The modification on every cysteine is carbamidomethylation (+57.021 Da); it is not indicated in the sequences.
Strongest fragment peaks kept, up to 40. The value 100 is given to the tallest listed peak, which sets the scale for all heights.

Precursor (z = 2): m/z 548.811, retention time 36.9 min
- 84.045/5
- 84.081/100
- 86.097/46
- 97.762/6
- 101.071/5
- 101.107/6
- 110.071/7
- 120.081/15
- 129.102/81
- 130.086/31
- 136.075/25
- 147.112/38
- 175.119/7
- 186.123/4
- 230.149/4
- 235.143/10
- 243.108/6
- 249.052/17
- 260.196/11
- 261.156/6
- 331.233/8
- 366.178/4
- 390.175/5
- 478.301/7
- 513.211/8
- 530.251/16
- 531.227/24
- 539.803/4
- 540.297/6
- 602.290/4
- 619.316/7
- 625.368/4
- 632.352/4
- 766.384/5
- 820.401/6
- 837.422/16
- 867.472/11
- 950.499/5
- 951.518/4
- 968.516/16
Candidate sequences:
#1 KTNQFFAIK: confident, 99%
Molecular formula: C52H81N13O13
Monoisotopic mass: 1095.6077 Da
Intensity explained: 77%
Bond coverage: 7 of 8
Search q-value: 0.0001
Protein: Protein kinase C theta type (PRKCQ, Q04759)
Measured neutral mass: 1095.607 Da
Residues whose order the peaks leave open: N3-Q4
What each peak is: 147.112 y1 +K, 260.196 y2 +I, 331.233 y3 +A, 478.301 y4 +F, 625.368 y5 +F, 867.472 y7 +NQ, 968.516 y8 +T, 230.149 b2 +KT, 619.316 b5 +NQF, 766.384 b6 +F, 837.422 b7 +A, 950.499 b8 +I, 129.102 y1-H2O, 130.086 y1-NH3, 602.290 b5-NH3, 820.401 b7-NH3, 101.107 a1, 539.803 prec-H2O++, 540.297 prec-NH3++, 243.108 int NQ, 366.178 int FFA, 390.175 int NQF, 84.045 Q-NH3 immonium, 84.081 K-NH3 immonium, 86.097 L/I immonium, 101.071 Q immonium, 120.081 F immonium

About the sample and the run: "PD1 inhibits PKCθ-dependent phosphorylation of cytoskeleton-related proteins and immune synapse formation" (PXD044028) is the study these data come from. The biological material was derived from Homo sapiens. The study asks which intracellular pathways PD1 engagement targets in primary human T cells, using phosphoproteomics and PKCθ co-immunoprecipitation. These runs are PKCθ immunoprecipitates from CD4 T cells triggered with TCR-stimulatory beads carrying PDL1 (PD1 triggering) or a control protein (TACI). Experimental condition: material: primary CD4 T cells; extract: anti-PKCθ immunoprecipitation. The proteins were cleaved with trypsin.